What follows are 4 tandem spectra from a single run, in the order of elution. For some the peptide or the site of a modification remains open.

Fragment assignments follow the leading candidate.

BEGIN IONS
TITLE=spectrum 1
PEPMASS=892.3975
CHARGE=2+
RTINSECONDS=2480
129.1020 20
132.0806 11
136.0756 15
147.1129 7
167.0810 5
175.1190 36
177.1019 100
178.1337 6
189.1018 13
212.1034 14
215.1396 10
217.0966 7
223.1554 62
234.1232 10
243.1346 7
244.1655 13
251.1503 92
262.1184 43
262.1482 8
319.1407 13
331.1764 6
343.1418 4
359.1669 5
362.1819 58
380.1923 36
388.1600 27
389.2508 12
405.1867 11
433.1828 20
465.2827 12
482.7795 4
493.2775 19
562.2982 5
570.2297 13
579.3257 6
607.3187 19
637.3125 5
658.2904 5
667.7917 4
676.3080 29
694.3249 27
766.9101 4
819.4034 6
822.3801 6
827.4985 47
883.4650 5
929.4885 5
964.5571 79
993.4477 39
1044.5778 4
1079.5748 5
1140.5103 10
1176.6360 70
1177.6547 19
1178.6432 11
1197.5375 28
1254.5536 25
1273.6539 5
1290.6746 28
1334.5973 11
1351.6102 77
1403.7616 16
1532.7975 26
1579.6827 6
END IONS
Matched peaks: y_1 = 175.1190 | y_2 = 262.1482 | y_6 = 637.3125 | y_7 = 694.3249 | y_8 = 822.3801 | y_10 = 993.4477 | y_11 = 1140.5103 | y_12 = 1197.5375 | y_13 = 1254.5536 | y_14 = 1351.6102 | y_14^2+ = 676.3080 | y_17 = 1579.6827 | b_2 = 262.1184 | b_3 = 319.1407 | b_4 = 433.1828 | y_3-NH3 = 359.1669 | y_14-NH3 = 1334.5973 | y_14-NH3^2+ = 667.7917 | b_6-NH3 = 570.2297 | a_1 = 177.1019 | a_2 = 234.1232 | a_4 = 405.1867 | int(PGG) = 212.1034
Proposed peptide: (+57.02)-FGGNPGGFGNQGGFGNSR (confidence 85%); other (confidence 15%)
Calculated mass: 1782.7822 Da
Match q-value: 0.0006
Precursor neutral mass: 1782.780 Da

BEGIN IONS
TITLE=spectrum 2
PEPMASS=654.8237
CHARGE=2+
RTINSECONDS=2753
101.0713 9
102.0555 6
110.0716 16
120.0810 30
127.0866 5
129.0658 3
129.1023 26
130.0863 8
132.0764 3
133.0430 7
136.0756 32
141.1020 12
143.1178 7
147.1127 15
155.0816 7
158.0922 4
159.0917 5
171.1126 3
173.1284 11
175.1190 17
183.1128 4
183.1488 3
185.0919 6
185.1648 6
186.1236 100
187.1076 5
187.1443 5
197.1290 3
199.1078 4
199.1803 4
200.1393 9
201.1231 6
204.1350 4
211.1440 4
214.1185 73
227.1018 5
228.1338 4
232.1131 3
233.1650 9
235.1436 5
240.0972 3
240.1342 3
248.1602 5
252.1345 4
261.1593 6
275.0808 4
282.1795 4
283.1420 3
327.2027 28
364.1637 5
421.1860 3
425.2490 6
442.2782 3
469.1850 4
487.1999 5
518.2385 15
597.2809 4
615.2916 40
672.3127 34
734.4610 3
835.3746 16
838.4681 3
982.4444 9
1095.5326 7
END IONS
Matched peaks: y_1 = 147.1127 | y_2 = 204.1350 | y_3 = 364.1637 | y_4 = 421.1860 | y_5 = 518.2385 | y_6 = 615.2916 | y_7 = 672.3127 | y_8 = 835.3746 | y_9 = 982.4444 | y_10 = 1095.5326 | b_2 = 214.1185 | b_3 = 327.2027 | y_1-H2O = 129.1023 | y_1-NH3 = 130.0863 | y_2-NH3 = 187.1076 | a_2 = 186.1236 | int(GP-CO) = 127.0866 | int(GP) = 155.0816 | int(LF-CO) = 233.1650 | int(GPP) = 252.1345 | int(LF) = 261.1593 | int(GC(+57.02)G) = 275.0808 | int(PPGC(+57.02)G) = 469.1850 | imm. F = 120.0810 | imm. C(cam) = 133.0430 | imm. Y = 136.0756
Proposed peptide: (+57.02)-GVLFYGPPGC(+57.02)GK (confidence 75%); other (confidence 25%)
Precursor neutral mass: 1307.633 Da

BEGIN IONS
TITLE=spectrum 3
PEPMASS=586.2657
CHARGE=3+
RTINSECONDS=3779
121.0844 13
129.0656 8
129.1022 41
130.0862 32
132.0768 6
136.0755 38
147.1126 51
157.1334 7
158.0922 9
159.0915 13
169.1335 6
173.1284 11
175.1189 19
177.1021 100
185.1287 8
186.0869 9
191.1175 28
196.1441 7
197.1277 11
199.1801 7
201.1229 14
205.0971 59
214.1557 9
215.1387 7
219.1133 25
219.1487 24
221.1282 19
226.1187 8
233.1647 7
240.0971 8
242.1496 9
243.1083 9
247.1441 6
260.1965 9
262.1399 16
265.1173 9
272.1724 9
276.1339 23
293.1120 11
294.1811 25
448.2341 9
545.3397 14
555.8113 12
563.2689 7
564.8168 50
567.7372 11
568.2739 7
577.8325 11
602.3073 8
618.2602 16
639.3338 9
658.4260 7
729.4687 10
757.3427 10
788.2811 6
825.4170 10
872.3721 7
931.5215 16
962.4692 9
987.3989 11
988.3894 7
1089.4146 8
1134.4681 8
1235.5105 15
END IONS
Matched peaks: y_1 = 147.1126 | y_2 = 262.1399 | y_5 = 563.2689 | y_6 = 757.3427 | y_7 = 872.3721 | y_8 = 987.3989 | y_9 = 1134.4681 | y_9^2+ = 567.7372 | y_10 = 1235.5105 | y_10^2+ = 618.2602 | b_2 = 205.0971 | b_3 = 276.1339 | y_1-H2O = 129.1022 | y_1-NH3 = 130.0862 | a_2 = 177.1021
Proposed peptide: GFAFVTFDDH(+57.02)DSVDK (confidence 90%)
Calculated mass: 1755.7740 Da
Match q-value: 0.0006
Precursor neutral mass: 1755.775 Da

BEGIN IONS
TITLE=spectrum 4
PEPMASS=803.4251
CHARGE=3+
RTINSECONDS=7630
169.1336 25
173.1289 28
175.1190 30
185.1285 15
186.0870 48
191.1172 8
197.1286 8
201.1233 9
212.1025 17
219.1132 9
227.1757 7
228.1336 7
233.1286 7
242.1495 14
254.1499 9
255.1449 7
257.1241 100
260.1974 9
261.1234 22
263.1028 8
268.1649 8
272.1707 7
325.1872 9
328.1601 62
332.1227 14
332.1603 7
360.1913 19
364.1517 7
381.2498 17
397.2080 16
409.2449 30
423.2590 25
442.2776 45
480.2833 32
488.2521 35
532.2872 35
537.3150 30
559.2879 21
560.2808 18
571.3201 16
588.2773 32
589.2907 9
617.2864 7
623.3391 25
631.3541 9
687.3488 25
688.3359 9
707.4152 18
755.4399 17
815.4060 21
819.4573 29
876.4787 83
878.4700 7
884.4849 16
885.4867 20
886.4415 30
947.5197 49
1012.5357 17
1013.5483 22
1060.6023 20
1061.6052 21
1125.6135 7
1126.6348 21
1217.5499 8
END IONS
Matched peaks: y_2 = 260.1974 | y_3 = 423.2590 | y_5 = 623.3391 | y_7 = 819.4573 | y_8 = 876.4787 | y_9 = 947.5197 | y_10 = 1060.6023 | b_2 = 186.0870 | b_3 = 257.1241 | b_4 = 328.1601 | b_6 = 588.2773 | b_7 = 687.3488 | b_8 = 815.4060 | b_9 = 886.4415 | b_12-H2O = 1217.5499 | a_6 = 560.2808 | int(PV-CO) = 169.1336 | int(SL-CO) = 173.1289 | int(LA) = 185.1285 | int(AF-CO) = 191.1172 | int(PV) = 197.1286 | int(SL) = 201.1233 | int(AF) = 219.1132 | int(LL) = 227.1757 | int(VQ) = 228.1336 | int(PY-CO) = 233.1286 | int(LAG) = 242.1495 | int(GPV) = 254.1499 | int(PY) = 261.1234 | int(FD) = 263.1028 | int(PVA) = 268.1649 | int(AGPV) = 325.1872 | int(APY) = 332.1603 | int(PYV) = 360.1913 | int(AEY) = 364.1517 | int(PVAE) = 397.2080 | int(PYVQ) = 488.2521 | int(PYVQA) = 559.2879 | y_10 13C = 1061.6052
Proposed peptide: (+57.02)-AGAAPYVQAFDSLLAGPVAEYLK (confidence 75%); other (confidence 25%)
Precursor neutral mass: 2407.253 Da

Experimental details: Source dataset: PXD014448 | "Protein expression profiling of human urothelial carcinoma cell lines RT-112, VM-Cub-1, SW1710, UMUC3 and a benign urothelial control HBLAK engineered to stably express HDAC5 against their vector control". The sample comes from Homo sapiens. The study examines how stable lentiviral overexpression of HDAC5 changes the proteome of four urothelial carcinoma cell lines (RT112, VM-Cub-1, SW1710, UM-UC-3), each compared with its vector-only control. A benign immortalized urothelial cell line (HBLAK) with vector only was included as a non-cancerous reference. Cells lysed in urea/thiourea/CHAPS buffer, proteins stacked in acrylamide gel, in-gel trypsin digestion; label-free LC-MS on Ultimate 3000 RSLC with 2 h gradient and Q Exactive Plus, data-dependent top10; MaxQuant LFQ. The sample: strain: UM-UC-3; material: cultured cells; genotype: HDAC5 overexpression (lentiviral); health: urothelial carcinoma; medium: DMEM GlutaMAX with 10% fetal calf serum. The proteins were cleaved with trypsin. Fragmentation was carried out by HCD.